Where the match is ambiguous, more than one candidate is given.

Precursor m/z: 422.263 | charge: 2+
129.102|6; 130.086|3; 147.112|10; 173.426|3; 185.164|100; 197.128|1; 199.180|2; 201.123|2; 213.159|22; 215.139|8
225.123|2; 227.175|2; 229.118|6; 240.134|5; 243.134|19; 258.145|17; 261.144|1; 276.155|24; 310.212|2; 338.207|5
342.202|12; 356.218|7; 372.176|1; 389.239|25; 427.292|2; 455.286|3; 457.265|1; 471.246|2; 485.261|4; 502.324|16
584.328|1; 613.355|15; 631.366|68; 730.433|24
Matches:
1. LVEIIEK (98%)
Modifications: none
Elemental formula: C39H70N8O12
Calculated mass: 842.5113 Da
Bond coverage: 6 of 6
Precursor neutral mass: 842.511 Da
Assigned peaks:
* 129.102 = y1-H2O
* 130.086 = y1-NH3
* 147.112 = y1
* 185.164 = a2
* 199.180 = internal II-CO
* 201.123 = internal VE-CO
* 213.159 = b2
* 215.139 = internal EI-CO
* 225.123 = internal EI-H2O
* 227.175 = internal II
* 229.118 = internal VE
* 243.134 = internal EI
* 258.145 = y2-H2O
* 276.155 = y2
* 338.207 = internal EII-H2O
* 342.202 = b3
* 356.218 = internal EII
* 389.239 = y3
* 427.292 = a4
* 455.286 = b4
* 485.261 = internal EIIE
* 502.324 = y4
* 613.355 = y5-H2O
* 631.366 = y5
* 730.433 = y6

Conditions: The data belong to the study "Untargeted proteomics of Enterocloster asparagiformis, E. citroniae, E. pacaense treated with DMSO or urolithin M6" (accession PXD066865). Digest: trypsin. The mass spectrometer used for acquisition was Orbitrap Fusion.